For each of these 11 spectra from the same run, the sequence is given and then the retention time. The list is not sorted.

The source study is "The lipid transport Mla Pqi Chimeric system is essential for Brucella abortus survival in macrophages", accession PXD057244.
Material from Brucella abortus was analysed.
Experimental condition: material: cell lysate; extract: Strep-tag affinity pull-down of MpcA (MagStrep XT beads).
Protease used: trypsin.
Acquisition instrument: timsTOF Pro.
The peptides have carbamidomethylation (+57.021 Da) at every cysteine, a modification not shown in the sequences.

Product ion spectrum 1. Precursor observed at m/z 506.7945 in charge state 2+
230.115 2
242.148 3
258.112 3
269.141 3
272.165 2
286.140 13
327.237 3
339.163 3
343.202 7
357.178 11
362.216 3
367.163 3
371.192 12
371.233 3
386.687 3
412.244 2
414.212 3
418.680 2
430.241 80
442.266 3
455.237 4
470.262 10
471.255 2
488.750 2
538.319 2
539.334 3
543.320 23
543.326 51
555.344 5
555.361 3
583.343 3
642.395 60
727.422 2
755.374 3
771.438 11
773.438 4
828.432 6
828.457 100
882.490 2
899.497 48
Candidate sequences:
- LAGEVLPSAR 0.99
Ions assigned:
* 242.15 = b3
* 272.17 = y5++
* 286.14 = internal GEV
* 357.18 = internal AGEV
* 371.19 = b4
* 430.24 = y4
* 442.27 = a5
* 470.26 = b5
* 543.33 = y5
* 583.34 = b6
* 642.40 = y6
* 771.44 = y7
* 828.46 = y8
* 899.50 = y9
Eluted at 23.5 min

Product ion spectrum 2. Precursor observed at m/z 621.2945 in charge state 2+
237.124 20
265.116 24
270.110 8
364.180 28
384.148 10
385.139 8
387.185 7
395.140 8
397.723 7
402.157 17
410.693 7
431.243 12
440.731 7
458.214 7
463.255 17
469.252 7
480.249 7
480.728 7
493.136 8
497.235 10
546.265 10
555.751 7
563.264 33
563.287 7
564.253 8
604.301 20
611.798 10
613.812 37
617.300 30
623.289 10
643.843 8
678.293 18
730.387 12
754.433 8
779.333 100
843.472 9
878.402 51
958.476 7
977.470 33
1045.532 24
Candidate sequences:
- TYVVTDN(deam)CIR 0.95
Ions assigned:
* 237.12 = a2
* 265.12 = b2
* 364.18 = b3
* 463.26 = b4
* 480.73 = y8-NH3++
* 563.26 = y4
* 678.29 = y5
* 779.33 = y6
* 878.40 = y7
* 977.47 = y8
Eluted at 24.0 min

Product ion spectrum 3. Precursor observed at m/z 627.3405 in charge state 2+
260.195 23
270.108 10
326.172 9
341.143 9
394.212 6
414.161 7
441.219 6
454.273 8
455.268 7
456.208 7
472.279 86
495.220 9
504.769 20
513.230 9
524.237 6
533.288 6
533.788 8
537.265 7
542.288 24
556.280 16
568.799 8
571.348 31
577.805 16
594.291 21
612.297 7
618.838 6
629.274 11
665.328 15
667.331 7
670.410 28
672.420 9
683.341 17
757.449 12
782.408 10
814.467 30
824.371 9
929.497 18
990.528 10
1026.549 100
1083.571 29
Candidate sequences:
- VAGPDGSVVPDLK 0.99
Ions assigned:
* 260.20 = y2
* 270.11 = internal GPD
* 326.17 = internal PDL
* 454.27 = y4-H2O
* 456.21 = internal PDGSV
* 472.28 = y4
* 504.77 = y10-H2O++
* 533.29 = y11-H2O++
* 542.29 = y11++
* 568.80 = y12-H2O++
* 571.35 = y5
* 577.81 = y12++
* 665.33 = b8-H2O
* 670.41 = y6
* 683.34 = b8
* 757.45 = y7
* 782.41 = b9
* 814.47 = y8
* 929.50 = y9
* 1026.55 = y10
* 1083.57 = y11
Eluted at 30.5 min

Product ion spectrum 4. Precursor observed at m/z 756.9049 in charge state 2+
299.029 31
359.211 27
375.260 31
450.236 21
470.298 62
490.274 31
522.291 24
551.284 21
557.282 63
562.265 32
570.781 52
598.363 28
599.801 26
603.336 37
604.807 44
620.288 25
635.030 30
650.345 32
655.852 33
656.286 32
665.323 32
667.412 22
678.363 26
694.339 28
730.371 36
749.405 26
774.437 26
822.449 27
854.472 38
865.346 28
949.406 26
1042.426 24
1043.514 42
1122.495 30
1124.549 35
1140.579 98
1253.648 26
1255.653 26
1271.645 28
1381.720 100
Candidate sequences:
- KLLDQGQAGDNIGAL 0.99
Ions assigned:
* 470.30 = b4
* 562.27 = b11-NH3++
* 570.78 = b11++
* 598.36 = b5
* 730.37 = y8
* 854.47 = b8
* 1043.51 = y11
* 1140.58 = b11
* 1253.65 = b12
* 1271.65 = y13
* 1381.72 = b14
Eluted at 33.9 min

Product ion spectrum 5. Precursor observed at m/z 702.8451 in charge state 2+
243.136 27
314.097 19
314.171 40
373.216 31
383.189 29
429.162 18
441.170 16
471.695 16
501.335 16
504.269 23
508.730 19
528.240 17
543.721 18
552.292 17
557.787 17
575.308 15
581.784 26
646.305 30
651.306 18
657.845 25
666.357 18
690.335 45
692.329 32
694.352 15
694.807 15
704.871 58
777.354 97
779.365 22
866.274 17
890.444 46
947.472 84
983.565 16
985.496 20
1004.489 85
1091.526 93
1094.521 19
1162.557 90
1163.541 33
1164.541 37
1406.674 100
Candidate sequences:
- IQ(deam)ASGGLSDADIEK 0.98
Ions assigned:
* 243.14 = b2
* 314.17 = b3
* 383.19 = b4-H2O
* 504.27 = y4
* 575.31 = y5
* 581.78 = y12++
* 646.31 = y13++
* 690.34 = y6
* 777.35 = y7
* 890.44 = y8
* 947.47 = y9
* 1004.49 = y10
* 1091.53 = y11
* 1162.56 = y12
Eluted at 24.1 min

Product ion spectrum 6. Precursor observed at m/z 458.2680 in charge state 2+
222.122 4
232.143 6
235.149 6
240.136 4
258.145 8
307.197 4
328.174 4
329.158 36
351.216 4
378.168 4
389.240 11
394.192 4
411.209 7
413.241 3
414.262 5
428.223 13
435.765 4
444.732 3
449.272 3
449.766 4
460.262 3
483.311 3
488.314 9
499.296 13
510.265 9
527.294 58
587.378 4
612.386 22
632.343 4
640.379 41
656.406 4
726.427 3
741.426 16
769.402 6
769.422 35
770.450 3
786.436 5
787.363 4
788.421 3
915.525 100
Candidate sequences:
- GRN(deam)VVIEK 0.99
Ions assigned:
* 258.15 = y2-H2O
* 329.16 = b3
* 389.24 = y3
* 428.22 = b4
* 488.31 = y4
* 510.27 = b5-NH3
* 527.29 = b5
* 587.38 = y5
* 612.39 = a6
* 640.38 = b6
* 741.43 = a7
* 769.42 = b7
* 915.53 = precursor
Eluted at 11.4 min

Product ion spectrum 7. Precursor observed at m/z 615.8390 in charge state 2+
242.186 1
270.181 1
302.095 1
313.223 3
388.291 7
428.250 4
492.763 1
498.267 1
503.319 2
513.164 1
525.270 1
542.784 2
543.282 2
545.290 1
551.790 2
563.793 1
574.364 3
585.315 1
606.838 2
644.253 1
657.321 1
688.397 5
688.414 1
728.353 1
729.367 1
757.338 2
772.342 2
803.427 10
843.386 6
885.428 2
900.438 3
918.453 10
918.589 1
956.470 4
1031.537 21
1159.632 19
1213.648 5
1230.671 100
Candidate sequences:
- AKLDN(deam)NADLKK 0.99
Ions assigned:
* 242.19 = internal KL
* 313.22 = b3
* 388.29 = y3
* 428.25 = b4
* 503.32 = y4
* 525.27 = b5-H2O
* 542.78 = b10++
* 543.28 = b5
* 606.84 = precursor-H2O++
* 657.32 = b6
* 688.40 = y6
* 728.35 = b7
* 803.43 = y7
* 843.39 = b8
* 900.44 = y8-H2O
* 918.45 = y8
* 956.47 = b9
* 1031.54 = y9
* 1159.63 = y10
* 1230.67 = precursor
Eluted at 9.8 min

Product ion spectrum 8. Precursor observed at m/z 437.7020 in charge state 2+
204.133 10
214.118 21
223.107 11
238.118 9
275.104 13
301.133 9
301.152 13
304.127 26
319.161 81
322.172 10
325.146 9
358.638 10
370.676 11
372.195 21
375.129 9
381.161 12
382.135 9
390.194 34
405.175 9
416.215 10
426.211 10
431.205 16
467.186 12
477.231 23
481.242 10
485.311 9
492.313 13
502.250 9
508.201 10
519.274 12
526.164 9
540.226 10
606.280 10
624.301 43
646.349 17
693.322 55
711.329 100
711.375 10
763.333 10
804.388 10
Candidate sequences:
- YSFSAN(deam)GK 0.95
Ions assigned:
* 204.13 = y2
* 223.11 = a2
* 301.15 = y3-H2O
* 319.16 = y3
* 390.19 = y4
* 467.19 = b4-H2O
* 477.23 = y5
* 606.28 = y6-H2O
* 624.30 = y6
* 693.32 = y7-H2O
* 711.33 = y7
Eluted at 16.7 min

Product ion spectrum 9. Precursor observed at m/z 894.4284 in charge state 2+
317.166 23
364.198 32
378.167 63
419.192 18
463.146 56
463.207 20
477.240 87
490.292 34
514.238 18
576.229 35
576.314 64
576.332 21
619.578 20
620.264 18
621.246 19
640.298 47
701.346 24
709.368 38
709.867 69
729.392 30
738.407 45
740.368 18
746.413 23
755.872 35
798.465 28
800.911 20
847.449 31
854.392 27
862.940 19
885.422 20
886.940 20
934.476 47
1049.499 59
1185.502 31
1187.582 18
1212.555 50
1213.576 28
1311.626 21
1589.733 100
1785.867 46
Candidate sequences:
- VVYDVYDSN(deam)EILETK 0.95
Ions assigned:
* 378.17 = internal VYD
* 477.24 = b4
* 490.29 = y4
* 576.31 = b5
* 847.45 = y7
* 854.39 = b7
* 885.42 = precursor-H2O++
* 934.48 = y8
* 1049.50 = y9
* 1185.50 = b10
* 1212.56 = y10
* 1311.63 = y11
* 1589.73 = y13
Eluted at 36.5 min

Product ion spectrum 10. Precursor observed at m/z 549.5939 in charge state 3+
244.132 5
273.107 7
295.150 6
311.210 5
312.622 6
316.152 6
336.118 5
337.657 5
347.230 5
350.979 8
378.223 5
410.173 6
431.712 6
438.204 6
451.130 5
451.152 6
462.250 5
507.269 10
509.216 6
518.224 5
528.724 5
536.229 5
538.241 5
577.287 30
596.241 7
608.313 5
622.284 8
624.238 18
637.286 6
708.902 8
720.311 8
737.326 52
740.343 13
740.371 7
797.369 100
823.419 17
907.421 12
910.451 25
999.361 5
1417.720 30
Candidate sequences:
- DN(deam)GQHALIGYDDLSK 0.95
Ions assigned:
* 312.62 = b6++
* 316.15 = internal DLS
* 336.12 = internal GYD
* 347.23 = y3
* 462.25 = y4
* 577.29 = y5
* 596.24 = a6
* 624.24 = b6
* 737.33 = b7
* 740.34 = y6
* 797.37 = y7
* 907.42 = b9
* 910.45 = y8
Eluted at 30.4 min

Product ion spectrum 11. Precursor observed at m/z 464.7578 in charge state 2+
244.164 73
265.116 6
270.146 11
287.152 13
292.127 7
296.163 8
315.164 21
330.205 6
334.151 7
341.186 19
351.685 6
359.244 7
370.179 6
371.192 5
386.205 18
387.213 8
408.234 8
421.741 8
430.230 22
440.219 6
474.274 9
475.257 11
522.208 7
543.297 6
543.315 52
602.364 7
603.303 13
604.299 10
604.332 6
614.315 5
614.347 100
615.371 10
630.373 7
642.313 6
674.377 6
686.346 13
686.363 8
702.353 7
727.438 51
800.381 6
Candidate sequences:
- SNLAIADPK 0.99
Ions assigned:
* 244.16 = y2
* 315.16 = b3
* 341.19 = y3-H2O
* 371.19 = internal AIAD
* 386.21 = b4
* 430.23 = y4
* 543.32 = y5
* 614.35 = y6
* 727.44 = y7
Eluted at 19.6 min